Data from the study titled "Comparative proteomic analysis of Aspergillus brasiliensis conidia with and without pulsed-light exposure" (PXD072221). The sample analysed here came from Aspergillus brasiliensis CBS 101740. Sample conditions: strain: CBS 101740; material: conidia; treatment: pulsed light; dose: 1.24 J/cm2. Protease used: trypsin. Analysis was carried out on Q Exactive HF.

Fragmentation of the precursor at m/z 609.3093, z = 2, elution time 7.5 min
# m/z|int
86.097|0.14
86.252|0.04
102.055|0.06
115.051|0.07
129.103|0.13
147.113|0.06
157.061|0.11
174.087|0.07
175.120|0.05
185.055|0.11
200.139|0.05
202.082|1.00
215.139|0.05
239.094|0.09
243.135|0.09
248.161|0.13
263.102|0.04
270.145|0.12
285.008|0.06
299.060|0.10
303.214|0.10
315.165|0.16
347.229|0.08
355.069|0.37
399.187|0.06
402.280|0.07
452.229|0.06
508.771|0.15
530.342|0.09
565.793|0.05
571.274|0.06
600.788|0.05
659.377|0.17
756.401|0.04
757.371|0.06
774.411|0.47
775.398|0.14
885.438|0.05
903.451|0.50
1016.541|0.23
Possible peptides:
- SNLEDEQVRK 0.99
Error: -0.6 ppm
Cleavages seen: 9 of 9
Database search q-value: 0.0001
Protein match: Dienelactone hydrolase domain-containing protein (ASPBRDRAFT_45203, A0A1L9UE08)
Taxon: Aspergillus brasiliensis
Observed mass: 1216.604 Da
Stretches of unproven order: none
Fragment ions:
86.097: immonium L/I
102.055: immonium E
129.103: y1-H2O
147.113: y1
174.087: a2
185.055: b2-NH3
202.082: b2
215.139: internal-LE-CO
243.135: internal-LE
303.214: y2
315.165: b3
402.280: y3
452.229: y7++
508.771: y8++
530.342: y4
565.793: y9++
659.377: y5
756.401: y6-H2O
774.411: y6
885.438: y7-H2O
903.451: y7
1016.541: y8